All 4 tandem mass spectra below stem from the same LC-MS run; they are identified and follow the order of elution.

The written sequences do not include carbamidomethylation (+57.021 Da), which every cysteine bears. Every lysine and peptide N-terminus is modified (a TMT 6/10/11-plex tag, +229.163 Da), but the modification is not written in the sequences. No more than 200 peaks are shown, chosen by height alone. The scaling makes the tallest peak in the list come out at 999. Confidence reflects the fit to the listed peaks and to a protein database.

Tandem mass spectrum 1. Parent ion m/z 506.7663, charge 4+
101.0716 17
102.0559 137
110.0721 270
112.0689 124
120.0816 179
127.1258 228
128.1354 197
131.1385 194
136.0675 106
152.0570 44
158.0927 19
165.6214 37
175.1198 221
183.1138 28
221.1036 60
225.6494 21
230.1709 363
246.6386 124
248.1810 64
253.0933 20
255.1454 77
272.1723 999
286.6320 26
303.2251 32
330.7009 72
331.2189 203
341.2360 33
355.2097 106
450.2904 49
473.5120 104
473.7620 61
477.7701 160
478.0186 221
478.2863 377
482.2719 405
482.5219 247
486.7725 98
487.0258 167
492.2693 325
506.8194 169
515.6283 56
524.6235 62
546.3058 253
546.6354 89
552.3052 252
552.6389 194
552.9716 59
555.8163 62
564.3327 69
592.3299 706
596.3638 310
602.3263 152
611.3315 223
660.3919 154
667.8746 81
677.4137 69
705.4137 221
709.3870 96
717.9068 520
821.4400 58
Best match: TFNLEKQN[+0.9840]HT[+79.9663]PR
Probability: 85%
Monoisotopic mass: 2023.0294 Da
Species: Homo sapiens
Labelled peaks: 101.0716 is imm Q | 102.0559 is imm E | 110.0721 is imm H | 120.0816 is imm F | 127.1258 is reporter ion | 128.1354 is reporter ion | 131.1385 is reporter ion | 158.0927 is y1-NH3 | 175.1198 is y1 | 230.1709 is tag ion | 246.6386 is y4-H3PO4++ | 253.0933 is internal-N[+0.9840]H | 255.1454 is y2-NH3 | 272.1723 is y2 | 303.2251 is a1 | 331.2189 is b1 | 355.2097 is y3-H3PO4 | 450.2904 is a2 | 478.2863 is b2 | 482.2719 is parent-H3PO4++++ | 482.5219 is parent-H3PO4++++ 13C | 492.2693 is y4-H3PO4 | 524.6235 is b9+++ | 564.3327 is a3 | 592.3299 is b3 | 596.3638 is b6++ | 611.3315 is y8-H3PO4++ | 660.3919 is b7++ | 667.8746 is y9-H3PO4++ | 705.4137 is b4 | 709.3870 is b8-NH3++ | 717.9068 is b8++

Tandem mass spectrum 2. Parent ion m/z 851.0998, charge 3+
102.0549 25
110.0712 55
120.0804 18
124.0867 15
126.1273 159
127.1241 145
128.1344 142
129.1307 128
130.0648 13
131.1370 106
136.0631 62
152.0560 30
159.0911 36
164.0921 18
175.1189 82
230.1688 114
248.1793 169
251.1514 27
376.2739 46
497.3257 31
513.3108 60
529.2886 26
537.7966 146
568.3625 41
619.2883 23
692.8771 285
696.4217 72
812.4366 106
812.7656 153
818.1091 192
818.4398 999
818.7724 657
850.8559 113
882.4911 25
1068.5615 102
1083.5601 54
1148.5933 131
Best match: GPIAQWADGAIS[+79.9663]PNGHRPQLR with an M+1 precursor
Probability: 90%
Monoisotopic mass: 2549.2855 Da
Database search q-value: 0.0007
Labelled peaks: 110.0712 is imm H | 126.1273 is reporter ion | 127.1241 is reporter ion | 128.1344 is reporter ion | 129.1307 is reporter ion | 131.1370 is reporter ion | 159.0911 is imm W | 175.1189 is y1 | 230.1688 is tag ion | 497.3257 is b3 | 513.3108 is y4 | 529.2886 is y9-NH3++ | 537.7966 is y9++ | 568.3625 is b4 | 692.8771 is y13-H3PO4++ | 696.4217 is b5 | 818.1091 is parent-H3PO4+++ | 818.4398 is parent-H3PO4+++ 13C | 818.7724 is parent-H3PO4+++ 13C2 | 882.4911 is b6 | 1068.5615 is b8 | 1083.5601 is y20-H3PO4++

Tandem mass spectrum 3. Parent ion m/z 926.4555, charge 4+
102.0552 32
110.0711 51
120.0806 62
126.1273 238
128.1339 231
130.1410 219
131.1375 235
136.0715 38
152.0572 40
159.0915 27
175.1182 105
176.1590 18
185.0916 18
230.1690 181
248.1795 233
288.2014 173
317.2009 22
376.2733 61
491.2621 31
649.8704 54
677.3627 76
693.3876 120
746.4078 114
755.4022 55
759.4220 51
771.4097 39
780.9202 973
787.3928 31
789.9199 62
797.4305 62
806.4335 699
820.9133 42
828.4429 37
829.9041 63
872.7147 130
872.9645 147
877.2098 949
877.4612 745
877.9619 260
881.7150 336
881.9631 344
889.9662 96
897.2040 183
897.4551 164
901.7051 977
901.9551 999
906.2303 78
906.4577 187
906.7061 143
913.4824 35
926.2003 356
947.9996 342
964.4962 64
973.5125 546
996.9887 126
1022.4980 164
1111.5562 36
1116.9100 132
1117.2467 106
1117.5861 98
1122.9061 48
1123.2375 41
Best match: SSSVSPSSWKS[+79.9663]PPAS[+79.9663]PESWKSGPPELR with an M+1 precursor
Probability: 85%
Monoisotopic mass: 3700.8148 Da
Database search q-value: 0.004
Species: Homo sapiens
Labelled peaks: 102.0552 is imm E | 126.1273 is reporter ion | 128.1339 is reporter ion | 130.1410 is reporter ion | 131.1375 is reporter ion | 159.0915 is imm W | 175.1182 is y1 | 185.0916 is internal-SP | 230.1690 is tag ion | 288.2014 is y2 | 317.2009 is b1 | 491.2621 is b3 | 649.8704 is y9++ | 677.3627 is b5 | 693.3876 is y10++ | 746.4078 is b10++ | 755.4022 is y7 | 780.9202 is b11-H3PO4++ | 797.4305 is y12-H2O++ | 806.4335 is y12++ | 829.9041 is b11++ | 901.7051 is parent-H3PO4++++ | 901.9551 is parent-H3PO4++++ 13C | 913.4824 is b14-H3PO4++ | 926.2003 is parent++++ | 973.5125 is y16-H3PO4++ | 996.9887 is b15-H3PO4++ | 1022.4980 is y16++

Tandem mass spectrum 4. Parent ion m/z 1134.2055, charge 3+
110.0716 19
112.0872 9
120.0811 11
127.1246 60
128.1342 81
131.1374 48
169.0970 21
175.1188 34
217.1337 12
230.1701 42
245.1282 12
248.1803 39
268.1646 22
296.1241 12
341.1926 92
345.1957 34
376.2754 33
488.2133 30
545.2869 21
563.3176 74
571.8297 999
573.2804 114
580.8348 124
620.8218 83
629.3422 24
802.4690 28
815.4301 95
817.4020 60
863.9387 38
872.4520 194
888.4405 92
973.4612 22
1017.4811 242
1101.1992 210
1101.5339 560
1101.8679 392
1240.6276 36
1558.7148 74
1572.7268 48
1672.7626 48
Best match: DGGNPFAEPSELDNPFQDPAVIQHRPS[+79.9663]R with an M+1 precursor
Probability: 90%
Monoisotopic mass: 3398.5884 Da
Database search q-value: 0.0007
Species: Homo sapiens
Labelled peaks: 110.0716 is imm H | 112.0872 is imm R-NH3 | 120.0811 is imm F | 127.1246 is reporter ion | 128.1342 is reporter ion | 131.1374 is reporter ion | 169.0970 is internal-PA | 175.1188 is y1 | 217.1337 is internal-PF-CO | 230.1701 is tag ion | 245.1282 is internal-PF | 268.1646 is internal-PAV | 341.1926 is y3-H3PO4 | 345.1957 is b1 | 488.2133 is internal-PFQD | 545.2869 is a4 | 571.8297 is y10-H3PO4++ | 573.2804 is b4 | 620.8218 is y10++ | 629.3422 is y11-H3PO4++ | 815.4301 is y14-H3PO4++ | 817.4020 is b6 | 872.4520 is y15-H3PO4++ | 888.4405 is b7 | 973.4612 is y7 | 1017.4811 is b8 | 1101.1992 is parent-H3PO4+++ | 1101.5339 is parent-H3PO4+++ 13C | 1101.8679 is parent-H3PO4+++ 13C2 | 1240.6276 is y10 | 1558.7148 is b13 | 1672.7626 is b14

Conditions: Organism: Homo sapiens. H1155 cells treated 3 h with 1 µM drug or DMSO; TMT 6-plex labelling, basic pH reversed-phase fractionation into 12 fractions, IMAC phosphopeptide enrichment; nano C18 LC, 120 min gradient, Q Exactive Plus data-dependent MS/MS. Protein cleavage by trypsin.